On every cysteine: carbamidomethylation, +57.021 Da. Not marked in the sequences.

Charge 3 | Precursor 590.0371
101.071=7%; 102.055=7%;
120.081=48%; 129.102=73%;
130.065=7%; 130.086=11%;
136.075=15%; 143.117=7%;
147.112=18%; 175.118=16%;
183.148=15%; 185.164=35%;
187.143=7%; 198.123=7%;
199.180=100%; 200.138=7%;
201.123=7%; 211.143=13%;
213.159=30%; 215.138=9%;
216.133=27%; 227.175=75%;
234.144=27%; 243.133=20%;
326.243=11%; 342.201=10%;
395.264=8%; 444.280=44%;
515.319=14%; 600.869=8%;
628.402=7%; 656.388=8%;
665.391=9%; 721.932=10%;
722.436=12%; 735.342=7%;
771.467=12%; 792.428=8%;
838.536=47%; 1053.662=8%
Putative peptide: LLVLEFSKPLLAPLSK [secure]
Chemical formula: C86H146N18O21; Theoretical neutral mass: 1767.0910 Da; Error: -0.9 ppm; Matched intensity: 89%; Cleavages seen: 11 of 15; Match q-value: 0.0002; Observed mass: 1767.089 Da; Residues the ladder does not order: S7-K8, P9-L10, P13-L14
Ions assigned:
y1 147.112
y2 234.144
y4 444.280
y5 515.319
y6 628.402
y8 838.536
y10 1053.662
y11²⁺ 600.869
y12²⁺ 665.391
y13²⁺ 721.932
y14²⁺ 771.467
b2 227.175
b3 326.243
y1-H2O 129.102
y1-NH3 130.086
y2-H2O 216.133
y12-H2O²⁺ 656.388
a2 199.180
internal PL-CO 183.148
internal LV-CO 185.164
internal LS 201.123
internal PL 211.143
internal LV 213.159
internal LE-CO 215.138
internal LE 243.133
internal VLE 342.201
internal PLLA 395.264
imm E 102.055
imm F 120.081
y13²⁺ 13C 722.436

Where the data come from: The digestion used trypsin. Which instrument and fragmentation? Q Exactive HF and HCD.